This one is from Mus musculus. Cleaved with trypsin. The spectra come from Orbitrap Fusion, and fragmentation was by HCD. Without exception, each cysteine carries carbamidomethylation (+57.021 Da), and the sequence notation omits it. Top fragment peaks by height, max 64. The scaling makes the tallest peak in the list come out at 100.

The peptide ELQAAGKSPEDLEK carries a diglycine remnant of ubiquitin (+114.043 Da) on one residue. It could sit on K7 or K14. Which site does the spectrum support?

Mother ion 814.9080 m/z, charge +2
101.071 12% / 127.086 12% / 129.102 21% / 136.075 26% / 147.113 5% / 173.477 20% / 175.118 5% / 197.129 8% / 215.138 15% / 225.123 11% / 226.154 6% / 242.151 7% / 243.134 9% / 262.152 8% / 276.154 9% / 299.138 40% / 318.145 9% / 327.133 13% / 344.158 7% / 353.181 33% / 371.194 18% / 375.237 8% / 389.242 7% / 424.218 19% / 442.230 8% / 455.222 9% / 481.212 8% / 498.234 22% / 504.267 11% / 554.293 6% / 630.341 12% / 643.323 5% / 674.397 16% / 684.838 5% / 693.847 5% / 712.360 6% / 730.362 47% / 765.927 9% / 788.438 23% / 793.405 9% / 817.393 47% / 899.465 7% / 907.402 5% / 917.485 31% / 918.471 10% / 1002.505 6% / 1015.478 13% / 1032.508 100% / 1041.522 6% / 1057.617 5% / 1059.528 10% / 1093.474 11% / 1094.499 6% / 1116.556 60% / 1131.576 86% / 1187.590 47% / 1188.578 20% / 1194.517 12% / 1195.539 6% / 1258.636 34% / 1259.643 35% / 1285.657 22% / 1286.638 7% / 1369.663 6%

What is seen for y4 at 504.267, y6 at 730.362 and y7 at 817.393 fits K7 and does not fit K14. The answer is K7, corresponding to ELQAAGK[+114.0429]SPEDLEK.

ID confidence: near certain
Identified fragments: 147.113: y1, 276.154: y2, 389.242: y3, 504.267: y4, 730.362: y6, 817.393: y7, 1059.528: y8, 1116.556: y9, 1187.590: y10, 1258.636: y11, 693.847: y12^2, 243.134: b2, 371.194: b3, 442.230: b4, 899.465: b8, 129.102: y1-H2O, 1041.522: y8-H2O, 1369.663: y12-NH3, 684.838: y12-H2O^2, 225.123: b2-H2O, 353.181: b3-H2O, 424.218: b4-H2O, 215.138: a2, 101.071: imm. Q, 1259.643: y11 iso1